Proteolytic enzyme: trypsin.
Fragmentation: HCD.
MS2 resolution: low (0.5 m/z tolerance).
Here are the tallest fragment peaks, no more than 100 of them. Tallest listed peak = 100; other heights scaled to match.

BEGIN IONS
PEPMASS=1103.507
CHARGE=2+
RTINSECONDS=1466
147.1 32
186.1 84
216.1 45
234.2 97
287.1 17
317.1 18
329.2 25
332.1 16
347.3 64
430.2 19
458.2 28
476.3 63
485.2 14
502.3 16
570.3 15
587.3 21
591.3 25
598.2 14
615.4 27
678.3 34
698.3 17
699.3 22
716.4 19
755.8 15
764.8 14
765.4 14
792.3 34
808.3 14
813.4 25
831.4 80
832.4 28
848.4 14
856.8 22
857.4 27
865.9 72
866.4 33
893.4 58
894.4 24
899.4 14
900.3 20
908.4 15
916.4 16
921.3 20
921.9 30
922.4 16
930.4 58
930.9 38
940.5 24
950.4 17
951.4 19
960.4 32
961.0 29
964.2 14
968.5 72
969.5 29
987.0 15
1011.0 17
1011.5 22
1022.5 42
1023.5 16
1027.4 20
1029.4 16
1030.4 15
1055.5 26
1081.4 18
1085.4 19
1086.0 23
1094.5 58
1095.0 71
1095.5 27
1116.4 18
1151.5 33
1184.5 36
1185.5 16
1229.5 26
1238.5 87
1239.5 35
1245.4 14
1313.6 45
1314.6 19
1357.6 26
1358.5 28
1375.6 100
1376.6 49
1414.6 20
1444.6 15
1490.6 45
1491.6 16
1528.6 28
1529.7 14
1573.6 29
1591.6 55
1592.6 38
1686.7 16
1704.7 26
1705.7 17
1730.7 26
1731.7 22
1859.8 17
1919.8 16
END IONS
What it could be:
1) [Carbamidomethyl]-KTSQLTDHSEETNSDELSK, 80%
2) K[Carbamidomethyl]TSQLTDHSEETNSDELSK, 10%
Explained peaks under the best match:
147.1 y1
186.1 b1
216.1 y2-H2O
234.2 y2
287.1 b2
329.2 y3-H2O
347.3 y3
458.2 y4-H2O
476.3 y4
485.2 b4-NH3
502.3 b4
587.3 a5
591.3 y5
598.2 b5-NH3
615.4 b5
678.3 y6
698.3 b6-H2O
699.3 b6-NH3
716.4 b6
792.3 y7
808.3 b14^2
813.4 b7-H2O
831.4 b7
832.4 b7 iso1
865.9 b15^2
893.4 y8
894.4 y8 iso1
930.4 b16^2
940.5 a8
950.4 b8-H2O
951.4 b8-NH3
960.4 y17^2
968.5 b8
969.5 b8 iso1
987.0 b17^2
1011.0 y18^2
1022.5 y9
1023.5 y9 iso1
1055.5 b9
1094.5 precursor-H2O^2
1151.5 y10
1184.5 b10
1185.5 b10 iso1
1238.5 y11
1239.5 y11 iso1
1313.6 b11
1314.6 b11 iso1
1357.6 y12-H2O
1375.6 y12
1376.6 y12 iso1
1414.6 b12
1490.6 y13
1491.6 y13 iso1
1528.6 b13
1529.7 b13 iso1
1591.6 y14
1592.6 y14 iso1
1686.7 y15-H2O
1704.7 y15
1705.7 y15 iso1
1730.7 b15
1731.7 b15 iso1
1859.8 b16
1919.8 y17